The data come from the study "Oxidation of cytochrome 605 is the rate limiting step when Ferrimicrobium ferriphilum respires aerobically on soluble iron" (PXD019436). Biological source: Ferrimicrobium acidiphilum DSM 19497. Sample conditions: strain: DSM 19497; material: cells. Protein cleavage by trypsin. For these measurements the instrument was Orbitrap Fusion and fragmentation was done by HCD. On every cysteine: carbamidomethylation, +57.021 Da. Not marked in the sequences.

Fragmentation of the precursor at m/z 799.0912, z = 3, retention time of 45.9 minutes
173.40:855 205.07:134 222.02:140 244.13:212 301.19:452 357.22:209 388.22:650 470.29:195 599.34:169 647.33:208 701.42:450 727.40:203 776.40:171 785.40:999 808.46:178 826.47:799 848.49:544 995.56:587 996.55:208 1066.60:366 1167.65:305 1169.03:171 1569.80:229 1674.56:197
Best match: TAALLEQVPGM(+15.99)TTAFFSILSPGK, 98%
Calculated mass: 2394.2505 Da
Intensity explained: 79%
Cleavages seen: 13 of 22
Protein match: Aspartyl/asparaginyl beta-hydroxylase (FEAC_21390, A0A0D8FS92)
Residues: 134-156
Protein's organism: Ferrimicrobium acidiphilum
Order not fixed by the main ion series: T1-A3, P9-T12, S17-L19, P21-K23
Peak identities: 205.07 is internal GM(+15.99), 244.13 is b(3), 301.19 is y(3), 357.22 is b(4), 388.22 is y(4), 470.29 is b(5), 599.34 is b(6), 701.42 is y(7), 727.40 is b(7), 776.40 is y(15)-H2O^2, 785.40 is y(15)^2, 808.46 is b(8)-H2O, 826.47 is b(8), 848.49 is y(8), 995.56 is y(9), 1066.60 is y(10), 1167.65 is y(11), 1569.80 is y(15)